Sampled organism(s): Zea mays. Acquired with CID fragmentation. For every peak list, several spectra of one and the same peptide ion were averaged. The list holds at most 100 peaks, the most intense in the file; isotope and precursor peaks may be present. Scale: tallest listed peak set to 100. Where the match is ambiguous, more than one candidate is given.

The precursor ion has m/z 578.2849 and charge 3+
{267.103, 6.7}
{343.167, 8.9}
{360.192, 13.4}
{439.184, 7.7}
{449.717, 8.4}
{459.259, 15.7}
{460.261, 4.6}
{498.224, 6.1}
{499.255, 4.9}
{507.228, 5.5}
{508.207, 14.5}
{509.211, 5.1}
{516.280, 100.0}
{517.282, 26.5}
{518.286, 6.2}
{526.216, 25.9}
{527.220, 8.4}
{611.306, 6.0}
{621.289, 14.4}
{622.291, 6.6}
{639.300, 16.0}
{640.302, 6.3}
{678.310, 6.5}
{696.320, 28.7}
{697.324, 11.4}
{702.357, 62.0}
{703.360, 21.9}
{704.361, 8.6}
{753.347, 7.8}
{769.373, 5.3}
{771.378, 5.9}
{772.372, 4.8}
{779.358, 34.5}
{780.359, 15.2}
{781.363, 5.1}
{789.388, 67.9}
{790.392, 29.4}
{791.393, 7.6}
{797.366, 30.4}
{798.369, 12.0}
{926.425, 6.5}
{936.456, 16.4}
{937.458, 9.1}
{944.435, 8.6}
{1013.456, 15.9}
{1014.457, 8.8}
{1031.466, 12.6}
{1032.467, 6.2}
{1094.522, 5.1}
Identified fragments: 360.192: y3, 459.259: y4, 516.280: y5, 702.357: y6, 789.388: y7, 936.456: y8, 1094.522: y10, 267.103: b2, 439.184: b4, 526.216: b5, 639.300: b6, 696.320: b7, 797.366: b8, 944.435: b9, 1031.466: b10, 343.167: y3-NH3, 499.255: y5-NH3, 771.378: y7-H2O, 508.207: b5-H2O, 621.289: b6-H2O, 678.310: b7-H2O, 779.358: b8-H2O, 926.425: b9-H2O, 1013.456: b10-H2O, 507.228: b10-H2O++, 498.224: a5, 611.306: a6, 769.373: a8, 460.261: y4 isotope, 509.211: b5-H2O isotope, 517.282: y5 isotope, 518.286: y5 2nd isotope, 527.220: b5 isotope, 622.291: b6-H2O isotope, 640.302: b6 isotope, 697.324: b7 isotope, 703.360: y6 isotope, 704.361: y6 2nd isotope, 772.372: y7-H2O isotope, 780.359: b8-H2O isotope, 781.363: b8-H2O 2nd isotope, 790.392: y7 isotope, 791.393: y7 2nd isotope, 798.369: b8 isotope, 937.458: y8 isotope, 1014.457: b10-H2O isotope, 1032.467: b10 isotope
Interpretation: HETASIGTFSWGVANR - 0.99
Modified residues: none | Chemical formula: C76H113N23O24 | Share of listed intensity explained: 98% | Protein's organism: Zea mays | Residues whose order the peaks leave open: H1-E2, T3-A4, A14-R16